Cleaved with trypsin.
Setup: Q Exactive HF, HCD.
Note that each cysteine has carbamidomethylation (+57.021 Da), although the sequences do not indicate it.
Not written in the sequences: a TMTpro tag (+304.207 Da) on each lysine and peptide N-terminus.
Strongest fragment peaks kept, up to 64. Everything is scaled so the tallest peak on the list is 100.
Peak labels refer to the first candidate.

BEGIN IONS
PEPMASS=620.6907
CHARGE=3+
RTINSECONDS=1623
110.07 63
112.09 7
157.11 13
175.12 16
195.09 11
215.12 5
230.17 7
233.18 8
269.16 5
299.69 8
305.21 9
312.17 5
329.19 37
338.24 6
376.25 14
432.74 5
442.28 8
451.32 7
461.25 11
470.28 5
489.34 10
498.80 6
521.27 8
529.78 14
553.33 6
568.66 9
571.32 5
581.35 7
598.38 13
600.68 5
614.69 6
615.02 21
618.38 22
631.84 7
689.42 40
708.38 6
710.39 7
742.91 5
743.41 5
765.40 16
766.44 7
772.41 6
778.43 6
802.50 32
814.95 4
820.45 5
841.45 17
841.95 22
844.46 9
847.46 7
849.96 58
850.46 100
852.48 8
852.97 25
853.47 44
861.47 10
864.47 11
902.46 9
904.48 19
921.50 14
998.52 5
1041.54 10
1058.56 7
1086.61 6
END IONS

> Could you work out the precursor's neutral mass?
Neutral mass: 1859.050 Da; formula: (m/z − 1.00728) × 3.

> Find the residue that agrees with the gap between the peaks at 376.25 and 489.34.
The gap amounts to 113.09; the matching residue is leucine or isoleucine (L/I) at residue mass 113.08.

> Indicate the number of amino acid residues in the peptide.
A total of 14 residues.

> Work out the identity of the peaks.
immonium H (110.07), immonium R-NH3 (112.09), y1-H2O (157.11), y1 (175.12), int. HG (195.09), y2-NH3 (215.12), y5^2 (299.69), intact tag (305.21), y3-NH3 (312.17), y3 (329.19), b1 (376.25), y7^2 (432.74), y8^2 (461.25), b6^2 (470.28), b2 (489.34), b7^2 (498.80), y9-NH3^2 (521.27), y9^2 (529.78), y5-NH3 (581.35), y5 (598.38), p-H2O^3 (614.69), p-NH3^3 (615.02), b3 (618.38), b9^2 (631.84), b4 (689.42), y6-NH3 (710.39), y13^2 (742.91), y13^2 isotope (743.41), b11^2 (766.44), b5 (802.50), y7-NH3 (847.46), y8-NH3 (904.48), y8 (921.50), y9-NH3 (1041.54), y9 (1058.56)

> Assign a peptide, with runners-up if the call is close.
1) AIEALHGHELRPGR 99%

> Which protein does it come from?
RNA-binding protein 14 (RBM14, Q96PK6), residues 51 to 64.

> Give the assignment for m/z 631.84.
m/z 631.84 = b9^2; the first 9 residues (AIEALHGHE), charge 2+.